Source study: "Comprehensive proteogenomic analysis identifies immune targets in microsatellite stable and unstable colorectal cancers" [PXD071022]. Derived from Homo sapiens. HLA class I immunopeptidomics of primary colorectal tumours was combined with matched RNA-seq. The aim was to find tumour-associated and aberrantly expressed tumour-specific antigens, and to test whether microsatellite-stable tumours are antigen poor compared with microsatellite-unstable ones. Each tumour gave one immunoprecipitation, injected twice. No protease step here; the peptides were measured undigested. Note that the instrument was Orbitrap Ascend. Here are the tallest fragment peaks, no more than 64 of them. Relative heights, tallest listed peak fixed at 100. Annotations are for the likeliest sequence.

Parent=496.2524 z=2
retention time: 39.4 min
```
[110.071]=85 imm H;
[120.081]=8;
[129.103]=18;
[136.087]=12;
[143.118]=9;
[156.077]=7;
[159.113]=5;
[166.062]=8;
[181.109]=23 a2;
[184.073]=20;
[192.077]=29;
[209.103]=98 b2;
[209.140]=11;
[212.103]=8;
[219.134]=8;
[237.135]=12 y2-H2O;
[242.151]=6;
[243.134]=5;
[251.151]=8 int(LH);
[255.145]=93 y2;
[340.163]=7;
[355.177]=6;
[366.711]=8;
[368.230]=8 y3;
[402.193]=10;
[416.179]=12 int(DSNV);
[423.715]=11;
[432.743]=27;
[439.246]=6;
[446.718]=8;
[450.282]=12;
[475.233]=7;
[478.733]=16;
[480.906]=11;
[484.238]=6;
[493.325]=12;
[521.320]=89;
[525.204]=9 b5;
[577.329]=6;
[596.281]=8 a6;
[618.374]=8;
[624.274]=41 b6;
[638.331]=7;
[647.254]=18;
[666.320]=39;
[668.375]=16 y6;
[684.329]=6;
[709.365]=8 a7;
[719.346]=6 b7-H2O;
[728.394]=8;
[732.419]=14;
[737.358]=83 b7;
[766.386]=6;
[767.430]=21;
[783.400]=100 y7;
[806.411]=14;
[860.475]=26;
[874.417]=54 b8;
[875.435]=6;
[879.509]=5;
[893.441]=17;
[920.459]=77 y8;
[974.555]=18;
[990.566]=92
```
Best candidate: AHDSNVLHV (confident)
Modifications: none
Formula: C42H66N14O14
Calculated monoisotopic mass: 990.4883 Da
Mass error: +2.0 ppm
Bond coverage: 7 of 8
Precursor neutral mass: 990.490 Da